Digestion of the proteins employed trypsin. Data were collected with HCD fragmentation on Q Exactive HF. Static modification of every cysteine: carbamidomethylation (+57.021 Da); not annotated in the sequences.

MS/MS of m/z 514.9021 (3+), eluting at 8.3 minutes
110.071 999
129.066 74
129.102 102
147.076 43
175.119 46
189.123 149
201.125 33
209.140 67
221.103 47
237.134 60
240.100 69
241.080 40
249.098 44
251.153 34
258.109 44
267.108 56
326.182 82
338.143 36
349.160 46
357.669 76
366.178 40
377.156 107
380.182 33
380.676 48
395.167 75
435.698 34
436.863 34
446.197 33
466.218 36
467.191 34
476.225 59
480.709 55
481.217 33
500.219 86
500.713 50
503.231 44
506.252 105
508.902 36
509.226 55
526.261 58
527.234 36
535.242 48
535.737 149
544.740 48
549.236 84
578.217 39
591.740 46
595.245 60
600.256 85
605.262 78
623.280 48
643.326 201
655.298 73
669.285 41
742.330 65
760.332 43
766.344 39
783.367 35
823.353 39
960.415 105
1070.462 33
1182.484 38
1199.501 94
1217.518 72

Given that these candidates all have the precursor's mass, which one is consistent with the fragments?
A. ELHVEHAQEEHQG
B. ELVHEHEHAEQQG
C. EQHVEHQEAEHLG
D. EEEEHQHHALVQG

Answer: C (EQHVEHQEAEHLG).

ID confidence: 0.99
Explained peaks: 110.071 is H immonium, 535.737 is b9-H2O++, 189.123 is y2, 377.156 is b3-H2O, 1199.501 is b10-H2O, 500.219 is b8-H2O++, 600.256 is b10-H2O++, 326.182 is y3, 605.262 is b5-H2O, 395.167 is b3, 655.298 is y6, 1217.518 is b10, 240.100 is b2-H2O, 209.140 is int. HV-CO, 742.330 is b6-H2O, 237.134 is int. HV, 476.225 is b4-H2O, 526.261 is y5, 267.108 is int. EH, 509.226 is b8++, 500.713 is b8-NH3++, 544.740 is b9++, 623.280 is b5, 380.676 is b6++, 503.231 is int. HVEH, 258.109 is b2, 249.098 is int. EH-H2O, 760.332 is b6, 669.285 is b11-NH3++, 241.080 is b2-NH3, 366.178 is int. HVE, 766.344 is y7-NH3, 508.902 is precursor-H2O+++, 338.143 is int. AEH, 783.367 is y7, 435.698 is b7-H2O++, 467.191 is int. EAEH, 1070.462 is b9-H2O